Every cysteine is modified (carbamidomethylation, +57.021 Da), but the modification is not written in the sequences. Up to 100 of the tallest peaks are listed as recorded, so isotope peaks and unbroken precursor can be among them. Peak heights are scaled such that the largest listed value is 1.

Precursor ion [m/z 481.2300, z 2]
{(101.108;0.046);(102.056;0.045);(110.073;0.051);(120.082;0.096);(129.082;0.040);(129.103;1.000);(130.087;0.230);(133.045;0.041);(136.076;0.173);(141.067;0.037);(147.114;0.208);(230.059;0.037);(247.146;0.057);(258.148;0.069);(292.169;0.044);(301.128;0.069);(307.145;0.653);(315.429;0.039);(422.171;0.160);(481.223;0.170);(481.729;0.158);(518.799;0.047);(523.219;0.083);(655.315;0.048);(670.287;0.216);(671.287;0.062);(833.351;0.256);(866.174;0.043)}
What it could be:
1. KYFTN[Deamidated]CK, probability 0.99
Molecular formula: C43H64N10O13S
Calculated mass: 960.4375 Da
Precursor error: +8.3 ppm
Source protein: Transforming growth factor-beta-induced protein ig-h3 (TGFBI, Q15582)
Residues: 60-66
Precursor neutral mass: 960.445 Da
Fragment matches:
a1 101.108
immonium F 120.082
y1-H2O 129.103
y1-NH3 130.087
immonium C(cam) 133.045
immonium Y 136.076
y1 147.114
b2 292.169
y2 307.145
y3 422.171
y4 523.219
b5 655.315
y5 670.287
y5+i 671.287
y6 833.351

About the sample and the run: Sample source (organism): Homo sapiens. Conditions of this sample: strain: HMEC; material: cell line. Proteins were digested with trypsin. Spectra were acquired by HCD fragmentation.